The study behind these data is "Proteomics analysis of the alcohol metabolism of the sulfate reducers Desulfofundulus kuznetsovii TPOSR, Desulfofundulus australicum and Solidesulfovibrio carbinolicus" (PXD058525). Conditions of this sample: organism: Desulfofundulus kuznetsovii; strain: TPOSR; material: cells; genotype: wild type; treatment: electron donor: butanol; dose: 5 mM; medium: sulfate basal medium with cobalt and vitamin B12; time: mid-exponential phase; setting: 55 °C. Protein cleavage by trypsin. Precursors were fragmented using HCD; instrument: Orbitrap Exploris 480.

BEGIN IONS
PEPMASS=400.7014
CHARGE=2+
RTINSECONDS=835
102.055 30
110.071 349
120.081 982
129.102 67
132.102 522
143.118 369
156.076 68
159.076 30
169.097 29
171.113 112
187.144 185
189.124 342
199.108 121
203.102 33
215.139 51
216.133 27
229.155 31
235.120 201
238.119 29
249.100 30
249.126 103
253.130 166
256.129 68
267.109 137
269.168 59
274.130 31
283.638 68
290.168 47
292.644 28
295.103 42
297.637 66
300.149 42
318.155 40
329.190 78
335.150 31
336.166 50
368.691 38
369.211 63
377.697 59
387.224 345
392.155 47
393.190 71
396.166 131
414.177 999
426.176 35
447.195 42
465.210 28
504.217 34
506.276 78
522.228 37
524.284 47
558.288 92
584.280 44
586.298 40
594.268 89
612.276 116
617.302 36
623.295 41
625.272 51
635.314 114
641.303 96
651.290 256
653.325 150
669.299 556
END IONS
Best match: FEHPTGI [0.99]
Elemental formula: C37H53N9O11
Calculated monoisotopic mass: 799.3865 Da
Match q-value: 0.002
Observed mass: 799.388 Da
Residues whose order the peaks leave open: none
Fragment annotation:
  102.055 Imm-E
  110.071 Imm-H
  120.081 Imm-F
  132.102 y1
  159.076 TG internal
  171.113 y2-H2O
  189.124 y2
  199.108 PT internal
  235.120 HP internal
  238.119 PTG-H2O internal
  249.100 EH-H2O internal
  249.126 a2
  256.129 PTG internal
  267.109 EH internal
  290.168 y3
  297.637 b5-H2O²⁺
  318.155 HPT-H2O internal
  335.150 b6²⁺
  336.166 HPT internal
  369.211 y4-H2O
  387.224 y4
  393.190 HPTG internal
  396.166 b3-H2O
  414.177 b3
  465.210 EHPT internal
  506.276 y5-H2O
  524.284 y5
  584.280 a5
  594.268 b5-H2O
  612.276 b5
  635.314 y6-H2O
  641.303 a6
  651.290 b6-H2O
  653.325 y6
  669.299 b6